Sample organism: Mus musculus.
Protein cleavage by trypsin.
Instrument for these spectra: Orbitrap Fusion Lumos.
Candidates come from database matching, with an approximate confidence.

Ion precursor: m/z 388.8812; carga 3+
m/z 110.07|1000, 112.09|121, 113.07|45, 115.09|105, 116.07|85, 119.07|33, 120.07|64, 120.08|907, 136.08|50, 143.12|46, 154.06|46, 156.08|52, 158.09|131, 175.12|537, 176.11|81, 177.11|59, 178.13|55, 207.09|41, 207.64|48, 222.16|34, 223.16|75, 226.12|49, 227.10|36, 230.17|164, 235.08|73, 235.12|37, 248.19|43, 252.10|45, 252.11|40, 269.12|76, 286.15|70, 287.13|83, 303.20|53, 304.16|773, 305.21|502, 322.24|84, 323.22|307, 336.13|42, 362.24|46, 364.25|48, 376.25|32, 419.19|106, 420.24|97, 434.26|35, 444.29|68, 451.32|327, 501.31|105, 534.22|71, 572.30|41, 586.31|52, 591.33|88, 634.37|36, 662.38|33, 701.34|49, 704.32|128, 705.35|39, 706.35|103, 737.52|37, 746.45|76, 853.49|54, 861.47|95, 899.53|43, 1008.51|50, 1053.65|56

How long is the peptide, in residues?
7 residues long.

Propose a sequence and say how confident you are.
(+304.21)-RGLDDER (99%)

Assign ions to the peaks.
304.16 is y2, 175.12 is y1, 305.21 is cleaved tag, 158.09 is y1-NH3, 704.32 is y6, 112.09 is imm. R-NH3, 419.19 is y3, 501.31 is b2-NH3, 861.47 is b5, 287.13 is y2-NH3, 746.45 is b4, 534.22 is y4, 286.15 is y2-H2O

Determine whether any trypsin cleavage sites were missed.
The missed-cleavage count is 1, with no cut after R1.

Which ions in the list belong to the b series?
b4 and b5.